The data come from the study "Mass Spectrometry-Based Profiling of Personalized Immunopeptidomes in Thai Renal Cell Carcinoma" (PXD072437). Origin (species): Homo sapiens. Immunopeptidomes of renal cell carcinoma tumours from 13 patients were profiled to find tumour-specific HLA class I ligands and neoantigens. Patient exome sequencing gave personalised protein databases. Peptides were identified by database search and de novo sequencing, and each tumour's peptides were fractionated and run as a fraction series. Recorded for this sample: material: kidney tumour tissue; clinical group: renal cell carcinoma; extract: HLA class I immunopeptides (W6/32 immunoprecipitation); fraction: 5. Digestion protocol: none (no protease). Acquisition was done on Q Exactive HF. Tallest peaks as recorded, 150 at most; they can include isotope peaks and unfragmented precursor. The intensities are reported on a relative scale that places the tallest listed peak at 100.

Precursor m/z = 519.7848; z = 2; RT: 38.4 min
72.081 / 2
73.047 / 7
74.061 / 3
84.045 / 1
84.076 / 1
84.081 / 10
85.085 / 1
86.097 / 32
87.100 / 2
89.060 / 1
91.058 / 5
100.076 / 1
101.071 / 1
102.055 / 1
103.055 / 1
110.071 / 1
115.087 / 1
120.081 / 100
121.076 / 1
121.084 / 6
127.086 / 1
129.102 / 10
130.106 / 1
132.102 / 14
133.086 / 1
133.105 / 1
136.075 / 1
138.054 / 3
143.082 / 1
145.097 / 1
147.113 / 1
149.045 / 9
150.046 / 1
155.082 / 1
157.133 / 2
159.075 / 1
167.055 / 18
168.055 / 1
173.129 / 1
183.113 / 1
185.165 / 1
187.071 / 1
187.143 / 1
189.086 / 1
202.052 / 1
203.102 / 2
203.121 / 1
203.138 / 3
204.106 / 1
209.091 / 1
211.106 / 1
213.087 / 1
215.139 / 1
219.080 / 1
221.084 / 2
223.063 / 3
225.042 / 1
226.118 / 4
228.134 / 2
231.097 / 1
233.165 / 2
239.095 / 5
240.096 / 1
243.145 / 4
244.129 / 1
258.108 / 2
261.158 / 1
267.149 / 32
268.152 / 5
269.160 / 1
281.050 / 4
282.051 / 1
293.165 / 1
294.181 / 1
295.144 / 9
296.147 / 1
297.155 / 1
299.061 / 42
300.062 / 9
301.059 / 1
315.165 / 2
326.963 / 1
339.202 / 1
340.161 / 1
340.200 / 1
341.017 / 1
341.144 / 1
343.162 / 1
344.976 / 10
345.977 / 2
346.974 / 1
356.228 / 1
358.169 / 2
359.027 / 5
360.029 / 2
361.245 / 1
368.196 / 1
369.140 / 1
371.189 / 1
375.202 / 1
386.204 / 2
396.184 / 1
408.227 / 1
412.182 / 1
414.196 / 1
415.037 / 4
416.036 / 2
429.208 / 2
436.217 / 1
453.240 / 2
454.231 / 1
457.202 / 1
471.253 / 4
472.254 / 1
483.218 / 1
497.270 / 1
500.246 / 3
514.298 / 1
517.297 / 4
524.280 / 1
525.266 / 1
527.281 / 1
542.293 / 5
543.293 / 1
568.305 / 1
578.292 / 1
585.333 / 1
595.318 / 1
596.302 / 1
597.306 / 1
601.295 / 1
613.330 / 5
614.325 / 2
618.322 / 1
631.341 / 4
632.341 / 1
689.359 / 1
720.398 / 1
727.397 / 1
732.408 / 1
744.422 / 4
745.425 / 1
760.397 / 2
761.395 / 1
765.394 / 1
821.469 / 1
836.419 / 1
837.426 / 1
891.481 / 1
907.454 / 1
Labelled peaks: {"132.10": "y1 +L", "203.14": "y2 +A", "517.30": "y5 +KDA", "631.34": "y6 +N", "744.42": "y7 +L", "891.48": "y8 +F", "295.14": "b2 +FF", "408.23": "b3 +L", "765.39": "b6 +NKD", "836.42": "b7 +A", "907.45": "b8 +A", "454.23": "b8^2+", "371.19": "y4-H2O", "613.33": "y6-H2O", "727.40": "y7-NH3", "267.15": "a2", "115.09": "int(AA-CO)", "143.08": "int(AA)", "159.08": "int(DA-CO)", "187.07": "int(DA)", "228.13": "int(LN)", "233.17": "int(FL-CO)", "243.15": "int(NK)", "244.13": "int(KD)", "258.11": "int(DAA)", "261.16": "int(FL)", "315.17": "int(KDA)", "356.23": "int(LNK)", "358.17": "int(NKD)", "375.20": "int(FLN)", "386.20": "int(KDAA)", "429.21": "int(NKDA)", "471.25": "int(LNKD)", "84.08": "imm(K-NH3)", "86.10": "imm(L/I)", "120.08": "imm(F)", "85.09": "imm(K-NH3) isotope", "87.10": "imm(L/I) isotope", "121.08": "imm(F) isotope", "133.11": "y1 isotope", "268.15": "a2 isotope", "296.15": "b2 isotope", "472.25": "int(LNKD) isotope", "632.34": "y6 isotope", "745.43": "y7 isotope", "837.43": "b7 isotope"}
First choice: FFLNKDAAL
Estimated probability: 99%
Chemical formula: C50H75N11O13
Calculated mass: 1037.5546 Da
Precursor error: +0.4 ppm
Backbone bonds with an ion: 7 of 8
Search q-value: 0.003
From protein: Vascular endothelial growth factor receptor 1 (FLT1, P17948)
Taxon: Homo sapiens
Order not fixed by the main ion series: K5-D6